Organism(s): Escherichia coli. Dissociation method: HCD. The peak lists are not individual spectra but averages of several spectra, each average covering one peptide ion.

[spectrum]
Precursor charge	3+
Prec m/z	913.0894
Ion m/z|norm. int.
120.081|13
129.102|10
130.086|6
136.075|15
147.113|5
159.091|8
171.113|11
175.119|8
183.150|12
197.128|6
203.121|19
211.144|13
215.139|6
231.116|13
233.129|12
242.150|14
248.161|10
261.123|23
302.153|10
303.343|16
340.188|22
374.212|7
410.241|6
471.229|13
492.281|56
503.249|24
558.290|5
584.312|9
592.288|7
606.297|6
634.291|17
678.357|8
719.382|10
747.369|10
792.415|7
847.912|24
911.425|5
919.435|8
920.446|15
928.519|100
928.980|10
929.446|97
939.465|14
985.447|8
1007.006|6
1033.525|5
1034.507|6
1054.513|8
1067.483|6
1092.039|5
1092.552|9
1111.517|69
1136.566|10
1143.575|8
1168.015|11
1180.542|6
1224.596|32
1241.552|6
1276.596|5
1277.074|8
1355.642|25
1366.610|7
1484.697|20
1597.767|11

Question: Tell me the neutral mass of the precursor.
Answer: Subtract 1.00728 from the m/z and multiply the result by 3: 2736.246 Da.

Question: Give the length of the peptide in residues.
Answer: A total of 22 residues.

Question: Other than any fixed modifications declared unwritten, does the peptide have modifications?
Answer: Yes; carbamidomethylation on C1.

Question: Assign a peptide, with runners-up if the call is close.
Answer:
- C(+57.02)YQSGQRYPLEMIGDFNWPFTK (confident, 99%)

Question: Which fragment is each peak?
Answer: 120.081 = immonium F; 129.102 = y1-H2O; 130.086 = y1-NH3; 136.075 = immonium Y; 147.113 = y1; 159.091 = immonium W; 171.113 = internal IG; 183.150 = internal PL-CO; 211.144 = internal PL; 233.129 = internal YP-CO; 248.161 = y2; 261.123 = internal YP; 302.153 = internal MIG; 340.188 = internal PLE; 374.212 = internal YPL; 471.229 = internal PLEM; 492.281 = y4; 503.249 = internal YPLE; 584.312 = internal PLEMI; 678.357 = y5; 792.415 = y6; 847.912 = y14²⁺; 920.446 = y15-H2O²⁺; 929.446 = y15²⁺; 939.465 = y7; 1054.513 = y8; 1111.517 = y9; 1143.575 = y19²⁺; 1224.596 = y10; 1355.642 = y11; 1484.697 = y12; 1597.767 = y13

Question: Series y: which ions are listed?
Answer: y1, y2, y4, y5, y6, y7, y8, y9, y10, y11, y12, y13, y14, y15 and y19.

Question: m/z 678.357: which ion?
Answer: m/z 678.357: y5, the last 5 residues (WPFTK), charge 1+.

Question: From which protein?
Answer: Phosphatase NudJ (nudJ, P0AEI6), residues 129 to 150.